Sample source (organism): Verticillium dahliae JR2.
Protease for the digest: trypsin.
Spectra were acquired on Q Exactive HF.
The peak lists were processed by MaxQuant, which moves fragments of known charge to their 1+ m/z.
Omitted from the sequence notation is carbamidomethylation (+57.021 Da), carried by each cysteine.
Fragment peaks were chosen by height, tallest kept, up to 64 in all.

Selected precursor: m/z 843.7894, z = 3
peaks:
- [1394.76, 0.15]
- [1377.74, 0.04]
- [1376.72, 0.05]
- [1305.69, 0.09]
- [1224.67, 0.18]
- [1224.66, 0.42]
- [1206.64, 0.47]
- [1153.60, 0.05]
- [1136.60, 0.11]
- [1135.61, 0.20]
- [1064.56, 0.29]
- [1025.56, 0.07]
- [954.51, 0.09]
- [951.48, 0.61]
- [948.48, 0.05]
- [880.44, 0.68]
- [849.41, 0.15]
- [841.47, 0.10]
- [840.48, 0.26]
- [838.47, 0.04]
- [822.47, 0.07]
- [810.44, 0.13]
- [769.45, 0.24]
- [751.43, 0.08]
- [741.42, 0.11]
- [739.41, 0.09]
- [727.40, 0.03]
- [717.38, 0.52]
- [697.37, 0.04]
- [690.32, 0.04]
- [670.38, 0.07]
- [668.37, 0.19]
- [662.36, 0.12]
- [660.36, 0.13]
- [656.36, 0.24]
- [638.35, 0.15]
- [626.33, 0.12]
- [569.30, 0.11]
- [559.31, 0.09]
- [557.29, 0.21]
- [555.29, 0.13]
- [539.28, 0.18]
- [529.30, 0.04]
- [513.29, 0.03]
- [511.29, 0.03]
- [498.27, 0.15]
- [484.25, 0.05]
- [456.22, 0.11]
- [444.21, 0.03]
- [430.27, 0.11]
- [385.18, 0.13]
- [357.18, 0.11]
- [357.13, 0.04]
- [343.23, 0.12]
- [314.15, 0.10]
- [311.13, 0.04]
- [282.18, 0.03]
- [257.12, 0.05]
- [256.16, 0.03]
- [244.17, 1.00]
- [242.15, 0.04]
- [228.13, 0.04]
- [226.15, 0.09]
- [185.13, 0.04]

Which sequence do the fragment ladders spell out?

A neutral mass of 2528.346 Da follows from the precursor at m/z 843.7894 with charge 3+.

In the y series, reading runs from the C-terminus and begins at water plus a proton (19.018):
y2 244.17: +225.15 = maybe K + P; order not shown
y3 343.23: +99.06 = V
y4 430.27: +87.04 = S
y5 559.31: +129.04 = E
y6 660.36: +101.05 = T
y7 717.38: +57.02 = G
y8 880.44: +163.06 = Y
y9 951.48: +71.04 = A
y10 1064.56: +113.08 = L/I
y11 1135.61: +71.05 = A
y12 1206.64: +71.03 = A
y13 1305.69: +99.05 = V
y14 1376.72: +71.03 = A
Intact peptide (MH+) less the final y ion: 1152.63 = a gap, not read here

For the b series, read from the N-terminus and start from a proton (1.007):
b ion 228.13: +227.12 = maybe A + R, or L/I + N, or Q + V; order not shown
b ion 357.18: +129.05 = E
b ion 444.21: +87.03 = S
b ion 557.29: +113.08 = L/I
b ion 656.36: +99.07 = V
b ion 769.45: +113.09 = L/I
b ion 840.48: +71.03 = A
b ion 954.51: +114.03 = a gap consistent with N, or G + G
b ion 1025.56: +71.05 = A
b ion 1153.60: +128.04 = Q
b ion 1224.66: +71.06 = A
b ion 1394.76: +170.10 = maybe A + V, or G + L/I; order not shown

The steps fix (227.12 Da)ESLVLA(114.03 Da)AQAVAALAYGTESV(225.15 Da), where a mass stands for residues that they leave open. Read L as L or I.

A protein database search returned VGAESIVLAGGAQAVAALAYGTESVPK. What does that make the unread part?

The gap of 227.12 is VGA, calculated 227.127.
The gap of 114.03 is GG, calculated 114.043.
The gap of 225.15 is PK, calculated 225.148.
Its calculated mass is 2528.349 Da, and the precursor gives 2528.346.

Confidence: very strong, 99%
Fragment annotation: 244.17 -> y2; 880.44 -> y8; 951.48 -> y9; 717.38 -> y7; 1206.64 -> y12; 1224.66 -> b14; 1064.56 -> y10; 840.48 -> b9; 656.36 -> b7; 769.45 -> b8; 557.29 -> b6; 1135.61 -> y11; 539.28 -> b6-H2O; 638.35 -> b7-H2O; 1394.76 -> b16; 660.36 -> y6; 343.23 -> y3; 430.27 -> y4; 1136.60 -> b13-NH3; 357.18 -> b4; 314.15 -> int. GGAQ; 1305.69 -> y13; 954.51 -> b11; 226.15 -> y2-H2O; 559.31 -> y5; 751.43 -> b8-H2O; 1025.56 -> b12; 822.47 -> b9-H2O; 257.12 -> int. GAQ; 1376.72 -> y14; 1153.60 -> b13; 185.13 -> int. LA; 1377.74 -> b16-NH3; 242.15 -> int. LAG; 228.13 -> b3; 529.30 -> a6; 256.16 -> int. AAL; 444.21 -> b5